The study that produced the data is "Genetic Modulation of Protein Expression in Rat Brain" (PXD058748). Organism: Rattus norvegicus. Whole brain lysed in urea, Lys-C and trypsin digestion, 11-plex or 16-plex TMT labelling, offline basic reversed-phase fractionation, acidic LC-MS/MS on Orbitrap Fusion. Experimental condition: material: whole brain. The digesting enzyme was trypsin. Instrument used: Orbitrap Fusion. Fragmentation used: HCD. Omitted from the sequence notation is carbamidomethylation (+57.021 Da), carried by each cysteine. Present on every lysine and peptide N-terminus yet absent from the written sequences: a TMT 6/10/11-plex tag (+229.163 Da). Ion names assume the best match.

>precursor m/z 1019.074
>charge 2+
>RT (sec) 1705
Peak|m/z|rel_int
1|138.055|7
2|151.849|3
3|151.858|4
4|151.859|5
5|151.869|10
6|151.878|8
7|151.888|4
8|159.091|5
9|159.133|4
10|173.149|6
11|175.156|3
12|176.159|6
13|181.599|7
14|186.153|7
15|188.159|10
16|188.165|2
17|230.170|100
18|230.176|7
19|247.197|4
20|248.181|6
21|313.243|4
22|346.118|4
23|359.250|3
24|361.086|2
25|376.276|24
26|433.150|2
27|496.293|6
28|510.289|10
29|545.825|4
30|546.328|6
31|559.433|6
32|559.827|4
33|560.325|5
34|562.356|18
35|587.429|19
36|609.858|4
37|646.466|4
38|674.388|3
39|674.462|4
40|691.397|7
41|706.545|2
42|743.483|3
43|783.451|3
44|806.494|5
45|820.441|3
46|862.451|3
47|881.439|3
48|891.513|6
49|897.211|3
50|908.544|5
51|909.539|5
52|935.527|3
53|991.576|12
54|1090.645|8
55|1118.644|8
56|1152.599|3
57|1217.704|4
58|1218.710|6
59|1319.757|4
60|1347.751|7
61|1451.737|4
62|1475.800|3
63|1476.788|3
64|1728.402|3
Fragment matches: 230.17 tag ion, 376.28 y1, 587.43 b1, 562.36 y2, 510.29 b5^2, 1118.64 b6, 1090.65 a6, 691.40 y3, 559.43 a1, 1218.71 b7 isotope, 891.51 b4, 806.49 a3, 560.33 b6^2 isotope, 159.09 imm. W, 646.47 a2, 1217.70 b7, 559.83 b6^2, 674.46 b2, 346.12 internal CGQ, 820.44 y4, 359.25 y1-NH3, 1475.80 b9, 433.15 internal SCGQ
First choice: KSCGQVVEEWK, probability 99%
PTMs: only the fixed ones
Chemical formula: C82[13C]12H152N19[15N]3O25S
Intensity explained: 57%
Bond coverage: 9 of 10
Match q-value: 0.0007
Taxon: Rattus norvegicus
Neutral mass: 2036.133 Da
Order not shown by the fragments: C3-G4